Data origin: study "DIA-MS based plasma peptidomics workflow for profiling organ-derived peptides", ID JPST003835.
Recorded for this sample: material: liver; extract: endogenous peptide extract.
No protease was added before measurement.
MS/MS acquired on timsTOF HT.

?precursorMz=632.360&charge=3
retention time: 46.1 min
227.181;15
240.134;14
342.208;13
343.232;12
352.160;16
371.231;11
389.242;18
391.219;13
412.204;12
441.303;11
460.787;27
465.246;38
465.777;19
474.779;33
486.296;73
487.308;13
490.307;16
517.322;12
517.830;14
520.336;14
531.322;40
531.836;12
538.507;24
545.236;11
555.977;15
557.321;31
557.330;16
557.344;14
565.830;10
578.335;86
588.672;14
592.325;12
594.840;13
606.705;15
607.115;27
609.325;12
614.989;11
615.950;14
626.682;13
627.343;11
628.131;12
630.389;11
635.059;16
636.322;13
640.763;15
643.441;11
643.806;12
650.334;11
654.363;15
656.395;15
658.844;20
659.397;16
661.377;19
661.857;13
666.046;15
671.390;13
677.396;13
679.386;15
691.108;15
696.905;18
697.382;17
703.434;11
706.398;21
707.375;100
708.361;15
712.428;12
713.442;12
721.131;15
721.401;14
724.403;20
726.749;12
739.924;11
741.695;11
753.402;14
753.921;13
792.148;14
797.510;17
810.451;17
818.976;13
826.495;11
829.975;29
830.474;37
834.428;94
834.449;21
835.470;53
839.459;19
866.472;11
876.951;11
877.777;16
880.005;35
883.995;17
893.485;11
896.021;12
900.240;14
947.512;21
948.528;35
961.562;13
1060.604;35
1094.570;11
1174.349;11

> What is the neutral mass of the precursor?
It comes to 1894.058 Da, via (m/z − 1.00728) × 3.

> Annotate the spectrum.
y3 +LEK at 389.24; y4 +P at 486.30; y5 +A at 557.33; y7 +NY at 834.43; y8 +L at 947.51; y9 +L at 1060.60; y14++ at 829.98; b3 +HVD at 352.16; b4 +L at 465.25; b5 +I at 578.34; b6 +E at 707.38; b7 +K at 835.47; b8++ +L at 474.78; b9++ +L at 531.32; b13++ at 753.92; b14++ +L at 810.45; y3-H2O at 371.23; b8-H2O++ at 465.78; b15-NH3++ at 866.47; precursor-NH3+++ at 626.68; y14++ 13C at 830.47

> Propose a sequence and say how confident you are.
{"HVDLIEKLLNYAPLEK": "almost certain"}